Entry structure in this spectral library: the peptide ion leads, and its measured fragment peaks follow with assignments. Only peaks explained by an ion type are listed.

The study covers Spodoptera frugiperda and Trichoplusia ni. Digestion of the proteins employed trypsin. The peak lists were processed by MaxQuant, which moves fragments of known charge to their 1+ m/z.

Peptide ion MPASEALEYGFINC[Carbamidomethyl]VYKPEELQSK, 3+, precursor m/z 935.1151
{120.081, 89} (imm. F)
{129.102, 54} (y1-H2O)
{130.086, 12} (y1-NH3)
{133.043, 9} (imm. C(cam))
{136.076, 23} (imm. Y)
{141.102, 23} (internal PA-CO)
{147.113, 21} (y1)
{157.134, 6} (internal AL-CO)
{159.077, 5} (internal AS)
{169.097, 31} (internal PA)
{185.128, 9} (internal AL)
{201.087, 6} (internal EA)
{201.106, 23} (a2)
{215.139, 23} (internal LE-CO)
{216.134, 11} (y2-H2O)
{217.082, 10} (internal SE)
{225.123, 9} (internal LE-H2O)
{227.103, 8} (internal PE)
{228.134, 9} (internal IN)
{229.101, 21} (b2)
{234.145, 54} (y2)
{238.119, 14} (internal PAS-H2O)
{241.082, 9} (internal EE-H2O)
{243.134, 21} (internal LE)
{256.129, 30} (internal PAS)
{259.092, 14} (internal EE)
{270.109, 12} (internal ASE-H2O)
{282.130, 13} (b3-H2O)
{288.119, 28} (internal ASE)
{292.165, 14} (internal YK)
{300.137, 63} (b3)
{314.171, 10} (internal EAL)
{344.193, 12} (y3-H2O)
{345.176, 17} (y3-NH3)
{356.145, 15} (internal PEE)
{362.204, 17} (y3)
{372.176, 6} (internal EEL)
{374.148, 13} (internal NC[Carbamidomethyl]V)
{385.171, 23} (internal PASE)
{387.167, 17} (b4)
{401.203, 6} (internal SEAL)
{456.209, 28} (internal PASEA)
{469.230, 10} (internal PEEL)
{475.288, 19} (y4)
{498.201, 10} (b5-H2O)
{516.213, 9} (b5)
{587.248, 14} (b6)
{597.286, 12} (internal PEELQ)
{604.332, 12} (y5)
{672.339, 5} (a7)
{700.334, 6} (b7)
{812.410, 12} (y7-H2O)
{829.377, 7} (b8)
{830.425, 100} (y7)
{958.519, 26} (y8)
{1049.458, 14} (b10)
{1121.584, 33} (y9)
{1196.531, 7} (b11)
{1220.656, 11} (y10)
{1380.685, 9} (y11)
{1477.703, 6} (y12-NH3)
{1494.726, 37} (y12)
{1607.812, 16} (y13)
{1754.875, 8} (y14)
{1811.899, 24} (y15)
{1974.963, 23} (y16)
{2085.994, 5} (y17-H2O)
{2104.010, 14} (y17)
{2217.093, 10} (y18)
{2288.129, 10} (y19)
Certainty: very high, 99%

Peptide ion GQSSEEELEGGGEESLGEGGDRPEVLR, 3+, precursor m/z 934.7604
{147.076, 2} (internal SS-CO)
{157.060, 2} (internal SS-H2O)
{158.092, 2} (a2)
{169.061, 15} (b2-NH3)
{173.129, 3} (internal SL-CO)
{175.072, 2} (internal SS)
{175.119, 15} (y1)
{186.088, 24} (b2)
{187.071, 2} (internal EG)
{199.071, 3} (internal SE-H2O)
{201.123, 4} (internal SL)
{215.139, 2} (internal EL-CO)
{217.082, 3} (internal SE)
{241.082, 3} (internal EE-H2O)
{243.133, 2} (internal EL)
{255.108, 3} (b3-H2O)
{256.092, 3} (b3-NH3)
{259.093, 6} (internal EE)
{273.120, 7} (b3)
{288.203, 2} (y2)
{328.113, 2} (internal SEE-H2O)
{342.142, 2} (b4-H2O)
{346.125, 3} (internal SEE)
{370.125, 2} (internal EEE-H2O)
{372.177, 2} (internal EEL)
{387.271, 5} (y3)
{388.135, 3} (internal EEE)
{433.157, 3} (internal SSEE)
{471.184, 2} (b5-H2O)
{475.169, 1} (internal SEEE)
{600.226, 2} (b6-H2O)
{613.366, 10} (y5)
{752.445, 2} (y6-NH3)
{769.469, 18} (y6)
{981.504, 3} (y9-NH3)
{998.539, 13} (y9)
{1127.577, 1} (y10)
{1167.576, 3} (y11-NH3)
{1184.605, 7} (y11)
{1265.589, 7} (y24^2)
{1297.688, 3} (y12)
{1300.573, 3} (y25-NH3^2)
{1384.717, 13} (y13)
{1513.761, 11} (y14)
{1642.802, 4} (y15)
{1699.827, 12} (y16)
{1756.847, 21} (y17)
{1795.849, 6} (y18-H2O)
{1813.867, 100} (y18)
{1924.897, 18} (y19-H2O)
{1942.910, 70} (y19)
{2037.982, 2} (y20-H2O)
{2055.993, 53} (y20)
{2167.024, 13} (y21-H2O)
{2185.038, 39} (y21)
{2296.064, 13} (y22-H2O)
{2314.081, 31} (y22)
{2425.105, 4} (y23-H2O)
{2443.126, 16} (y23)
{2512.123, 2} (y24-H2O)
{2530.144, 16} (y24)
{2617.187, 39} (y25)
Certainty: very high, 99%

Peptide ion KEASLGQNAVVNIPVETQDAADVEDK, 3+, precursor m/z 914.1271
{129.103, 34} (y1-H2O)
{130.086, 9} (y1-NH3)
{147.113, 16} (y1)
{158.093, 4} (internal GQ-CO)
{159.077, 3} (internal AS)
{169.134, 39} (internal PV-CO)
{173.130, 4} (internal SL-CO)
{183.113, 9} (internal SL-H2O)
{186.088, 6} (internal GQ)
{197.129, 27} (internal PV)
{200.139, 25} (internal NI-CO)
{201.088, 4} (internal EA)
{201.125, 7} (internal SL)
{212.104, 5} (internal TQ-H2O)
{214.119, 20} (internal VN)
{228.135, 18} (internal NI)
{229.120, 5} (internal VE)
{230.115, 4} (internal TQ)
{240.136, 6} (b2-H2O)
{244.093, 2} (internal QD)
{258.146, 4} (b2)
{262.139, 14} (y2)
{313.189, 4} (internal VVN)
{326.170, 17} (internal PVE)
{327.206, 10} (internal VNI)
{329.186, 5} (b3)
{357.178, 4} (internal AADV)
{373.173, 7} (y3-H2O)
{391.182, 7} (y3)
{427.224, 7} (internal PVET)
{490.253, 16} (y4)
{529.303, 4} (b5)
{555.282, 10} (internal PVETQ)
{602.250, 5} (y11-NH3^2)
{605.278, 9} (y5)
{670.303, 9} (internal PVETQD)
{676.320, 12} (y6)
{714.381, 5} (b7)
{747.354, 21} (y7)
{828.423, 8} (b8)
{862.384, 20} (y8)
{871.469, 5} (a9)
{899.458, 57} (b9)
{973.416, 6} (y9-NH3)
{981.515, 4} (b10-NH3)
{990.425, 8} (y9)
{998.532, 42} (b10)
{1091.488, 22} (y10)
{1097.604, 16} (b11)
{1194.628, 4} (b12-NH3)
{1202.534, 5} (y11-H2O)
{1211.643, 28} (b12)
{1220.531, 19} (y11)
{1319.621, 9} (y12)
{1324.729, 19} (b13)
{1416.649, 100} (y13)
Certainty: very high, 99%

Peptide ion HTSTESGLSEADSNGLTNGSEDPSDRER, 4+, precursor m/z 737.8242
{110.072, 39} (imm. H)
{171.077, 3} (internal TS-H2O)
{175.119, 17} (y1)
{183.113, 3} (internal LS-H2O)
{187.071, 3} (internal AD)
{189.087, 9} (internal TS)
{199.071, 12} (internal ES-H2O)
{201.123, 2} (internal LS)
{202.081, 2} (internal SN)
{217.082, 22} (internal ES)
{239.114, 13} (b2)
{259.103, 3} (internal SNG)
{288.118, 3} (internal SEA)
{304.162, 4} (y2)
{403.147, 3} (internal SEAD)
{427.195, 3} (b4)
{460.263, 14} (y3)
{538.228, 6} (b5-H2O)
{556.243, 12} (b5)
{585.261, 6} (internal PSDRE)
{625.258, 13} (b6-H2O)
{643.272, 7} (b6)
{681.797, 25} (y12^2)
{682.279, 11} (b7-H2O)
{700.288, 50} (b7)
{741.366, 16} (y6-H2O)
{742.355, 16} (y6-NH3)
{759.375, 100} (y6)
{785.379, 9} (a8)
{795.359, 10} (b8-H2O)
{813.374, 30} (b8)
{900.404, 18} (b9)
{951.909, 9} (y18-NH3^2)
{1011.439, 15} (b10-H2O)
{1024.949, 6} (y19^2)
{1029.445, 8} (b10)
{1059.949, 5} (y20-NH3^2)
{1073.443, 2} (y9-NH3)
{1147.500, 8} (y10)
{1215.522, 3} (b12)
{1244.521, 4} (y11-NH3)
{1261.541, 11} (y11)
{1457.672, 4} (y13-H2O)
{1515.675, 3} (y14-NH3)
{1532.693, 38} (y14)
{1629.715, 7} (y15-NH3)
{1646.734, 24} (y15)
{1716.745, 18} (y16-NH3)
{1733.767, 56} (y16)
{1831.773, 16} (y17-NH3)
{1848.790, 49} (y17)
{1919.828, 45} (y18)
{2030.870, 6} (y19-H2O)
{2135.907, 27} (y20)
Certainty: very high, 99%

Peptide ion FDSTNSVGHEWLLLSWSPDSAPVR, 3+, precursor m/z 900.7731
{110.072, 7} (imm. H)
{120.081, 32} (imm. F)
{129.102, 9} (internal VG-CO)
{157.097, 3} (internal VG)
{159.092, 39} (imm. W)
{169.134, 6} (internal PV-CO)
{173.129, 2} (internal LS-CO)
{175.119, 19} (y1)
{183.113, 3} (internal LS-H2O)
{185.092, 4} (internal SP)
{187.108, 2} (internal SV)
{197.128, 8} (internal PV)
{199.180, 9} (internal LL-CO)
{201.123, 8} (internal LS)
{213.087, 6} (internal PD)
{227.176, 9} (internal LL)
{235.109, 5} (a2)
{246.124, 7} (internal SW-CO)
{263.104, 11} (b2)
{274.119, 9} (internal SW)
{300.120, 3} (internal SPD)
{350.136, 3} (b3)
{354.214, 14} (y3-NH3)
{371.241, 11} (y3)
{425.247, 3} (y4-NH3)
{442.279, 8} (y4)
{529.310, 55} (y5)
{644.338, 10} (y6)
{724.367, 3} (y7-NH3)
{741.389, 100} (y7)
{810.401, 3} (y8-H2O)
{828.422, 65} (y8)
{945.406, 4} (b9)
{1014.499, 35} (y9)
{1074.455, 12} (b10)
{1083.526, 6} (y10-H2O)
{1101.532, 58} (y10)
{1214.614, 19} (y11)
{1219.623, 2} (y22^2)
{1232.533, 10} (a11)
{1260.531, 15} (b11)
{1327.704, 6} (y12)
{1345.625, 8} (a12)
{1373.609, 25} (b12)
{1486.694, 5} (b13)
{1668.802, 3} (b15-H2O)
Certainty: very high, 99%

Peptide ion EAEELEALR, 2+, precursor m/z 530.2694
{112.087, 7} (imm. R-NH3)
{157.109, 5} (y1-H2O)
{157.134, 8} (internal AL-CO)
{158.092, 19} (y1-NH3)
{173.092, 49} (a2)
{175.119, 100} (y1)
{183.076, 49} (b2-H2O)
{185.129, 10} (internal AL)
{201.087, 27} (b2)
{215.139, 14} (internal EL-CO)
{225.123, 5} (internal EL-H2O)
{241.082, 37} (internal EE-H2O)
{243.132, 11} (internal EL)
{259.092, 31} (internal EE)
{271.175, 14} (y2-NH3)
{288.203, 24} (y2)
{312.118, 27} (b3-H2O)
{330.129, 5} (b3)
{359.240, 61} (y3)
{441.161, 9} (b4-H2O)
{470.274, 11} (y4-H2O)
{488.282, 79} (y4)
{601.367, 70} (y5)
{712.400, 17} (y6-H2O)
{730.409, 46} (y6)
{841.440, 8} (y7-H2O)
{859.453, 39} (y7)
{930.494, 5} (y8)
Certainty: very high, 99%